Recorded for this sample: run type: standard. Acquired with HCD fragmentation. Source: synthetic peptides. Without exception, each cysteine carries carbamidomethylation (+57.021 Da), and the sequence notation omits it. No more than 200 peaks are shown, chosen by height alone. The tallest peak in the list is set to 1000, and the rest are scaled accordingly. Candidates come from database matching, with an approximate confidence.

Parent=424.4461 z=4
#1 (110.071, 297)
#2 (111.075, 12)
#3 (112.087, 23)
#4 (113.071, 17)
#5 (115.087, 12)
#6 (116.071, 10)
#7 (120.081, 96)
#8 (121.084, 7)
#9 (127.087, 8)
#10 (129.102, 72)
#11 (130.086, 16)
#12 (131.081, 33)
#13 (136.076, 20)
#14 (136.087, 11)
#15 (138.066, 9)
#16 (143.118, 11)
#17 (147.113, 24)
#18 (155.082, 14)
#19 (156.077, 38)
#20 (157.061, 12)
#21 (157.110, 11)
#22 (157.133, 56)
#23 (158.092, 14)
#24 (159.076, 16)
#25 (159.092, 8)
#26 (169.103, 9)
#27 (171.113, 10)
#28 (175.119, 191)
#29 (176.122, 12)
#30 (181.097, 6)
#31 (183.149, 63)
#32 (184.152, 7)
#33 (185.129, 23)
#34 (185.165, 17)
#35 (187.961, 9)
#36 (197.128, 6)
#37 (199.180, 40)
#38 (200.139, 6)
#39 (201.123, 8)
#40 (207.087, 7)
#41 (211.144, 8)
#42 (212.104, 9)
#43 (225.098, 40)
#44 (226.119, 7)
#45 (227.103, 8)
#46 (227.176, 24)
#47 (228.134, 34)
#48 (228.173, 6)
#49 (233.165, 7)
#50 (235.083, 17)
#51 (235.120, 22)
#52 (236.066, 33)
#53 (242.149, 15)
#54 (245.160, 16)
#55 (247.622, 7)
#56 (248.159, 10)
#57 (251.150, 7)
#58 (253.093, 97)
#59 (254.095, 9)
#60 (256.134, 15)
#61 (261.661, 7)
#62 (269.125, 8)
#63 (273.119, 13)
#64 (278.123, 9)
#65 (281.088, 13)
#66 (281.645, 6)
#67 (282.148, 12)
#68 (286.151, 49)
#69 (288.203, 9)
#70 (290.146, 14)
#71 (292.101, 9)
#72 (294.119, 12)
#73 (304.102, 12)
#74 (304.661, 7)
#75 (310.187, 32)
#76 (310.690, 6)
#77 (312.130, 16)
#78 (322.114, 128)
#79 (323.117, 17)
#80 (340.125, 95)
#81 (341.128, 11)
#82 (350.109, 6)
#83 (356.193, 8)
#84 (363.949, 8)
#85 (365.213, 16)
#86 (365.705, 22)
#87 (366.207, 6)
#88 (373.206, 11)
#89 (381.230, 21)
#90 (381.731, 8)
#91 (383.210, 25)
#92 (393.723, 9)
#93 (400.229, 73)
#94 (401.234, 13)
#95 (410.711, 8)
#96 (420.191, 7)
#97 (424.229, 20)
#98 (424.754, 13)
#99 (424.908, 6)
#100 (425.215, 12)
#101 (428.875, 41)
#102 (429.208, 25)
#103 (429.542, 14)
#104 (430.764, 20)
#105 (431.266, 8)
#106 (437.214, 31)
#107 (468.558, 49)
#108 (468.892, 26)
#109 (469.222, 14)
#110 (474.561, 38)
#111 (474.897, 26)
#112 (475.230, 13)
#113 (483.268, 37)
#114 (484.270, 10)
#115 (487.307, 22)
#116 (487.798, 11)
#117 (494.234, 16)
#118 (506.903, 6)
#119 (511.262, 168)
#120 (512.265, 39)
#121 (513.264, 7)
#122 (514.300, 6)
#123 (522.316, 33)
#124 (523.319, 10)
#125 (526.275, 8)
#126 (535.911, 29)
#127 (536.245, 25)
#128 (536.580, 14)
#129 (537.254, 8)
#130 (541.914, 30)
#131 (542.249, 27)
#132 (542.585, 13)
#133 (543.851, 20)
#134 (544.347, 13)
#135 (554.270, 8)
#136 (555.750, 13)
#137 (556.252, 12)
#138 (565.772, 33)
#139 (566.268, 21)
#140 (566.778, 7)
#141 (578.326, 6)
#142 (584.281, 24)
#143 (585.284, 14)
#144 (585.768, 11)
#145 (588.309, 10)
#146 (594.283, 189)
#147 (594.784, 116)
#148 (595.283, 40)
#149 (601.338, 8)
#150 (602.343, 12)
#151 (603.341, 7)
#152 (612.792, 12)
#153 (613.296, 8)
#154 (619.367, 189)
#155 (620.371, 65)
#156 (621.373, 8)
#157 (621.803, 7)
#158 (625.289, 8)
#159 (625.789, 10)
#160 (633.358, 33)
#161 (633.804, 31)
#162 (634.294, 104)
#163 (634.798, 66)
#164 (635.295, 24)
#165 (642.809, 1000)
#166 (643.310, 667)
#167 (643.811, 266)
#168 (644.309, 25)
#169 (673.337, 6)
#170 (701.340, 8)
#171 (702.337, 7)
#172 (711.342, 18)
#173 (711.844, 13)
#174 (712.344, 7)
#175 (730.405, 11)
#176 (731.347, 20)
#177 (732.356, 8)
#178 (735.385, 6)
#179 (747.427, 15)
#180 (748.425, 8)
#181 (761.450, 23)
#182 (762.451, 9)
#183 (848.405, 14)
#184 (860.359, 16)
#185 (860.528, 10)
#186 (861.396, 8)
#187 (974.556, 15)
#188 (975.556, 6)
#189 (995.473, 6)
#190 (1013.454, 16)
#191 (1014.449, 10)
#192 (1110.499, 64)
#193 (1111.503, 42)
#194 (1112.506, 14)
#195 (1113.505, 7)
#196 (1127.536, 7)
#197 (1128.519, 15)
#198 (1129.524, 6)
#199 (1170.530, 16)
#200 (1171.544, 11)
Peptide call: ASDHPGGGREFFFDR
Est. probability: 99%
Modified residues: none; Molecular formula: C75H103N23O23; Calculated monoisotopic mass: 1693.7597 Da; Precursor neutral mass: 1693.755 Da
Assigned peaks:
* 175.119 = y1
* 290.146 = y2
* 437.214 = y3
* 584.281 = y4
* 731.347 = y5
* 565.772 = y9^2+
* 594.283 = y10^2+
* 642.809 = y11^2+
* 428.875 = y11^3+
* 711.342 = y12^2+
* 474.561 = y12^3+
* 541.914 = y14^3+
* 159.076 = b2
* 420.191 = b12^3+
* 158.092 = y1-NH3
* 273.119 = y2-NH3
* 566.268 = y4-H2O
* 1170.530 = y10-NH3
* 585.768 = y10-NH3^2+
* 633.804 = y11-H2O^2+
* 634.294 = y11-NH3^2+
* 131.081 = a2
* 127.087 = int(PG-CO)
* 155.082 = int(PG)
* 212.104 = int(PGG)
* 225.098 = int(DH-CO)
* 235.120 = int(HP)
* 253.093 = int(DH)
* 269.125 = int(PGGG)
* 286.151 = int(RE)
* 322.114 = int(SDH-H2O)
* 340.125 = int(SDH)
* 554.270 = int(PGGGRE)
* 110.071 = immonium H
* 112.087 = immonium R-NH3
* 120.081 = immonium F
* 111.075 = immonium H iso1
* 121.084 = immonium F iso1
* 176.122 = y1 iso1
* 254.095 = int(DH) iso1
* 323.117 = int(SDH-H2O) iso1
* 341.128 = int(SDH) iso1
* 429.208 = y11^3+ iso1
* 429.542 = y11^3+ iso2
* 474.897 = y12^3+ iso1
* 475.230 = y12^3+ iso2
* 542.249 = y14^3+ iso1
* 542.585 = y14^3+ iso2
* 585.284 = y4 iso1
* 594.784 = y10^2+ iso1
* 595.283 = y10^2+ iso2
* 634.798 = y11-NH3^2+ iso1
* 635.295 = y11-NH3^2+ iso2
* 643.310 = y11^2+ iso1
* 643.811 = y11^2+ iso2
* 644.309 = y11^2+ iso3
* 711.844 = y12^2+ iso1
* 712.344 = y12^2+ iso2
* 732.356 = y5 iso1
* 1171.544 = y10-NH3 iso1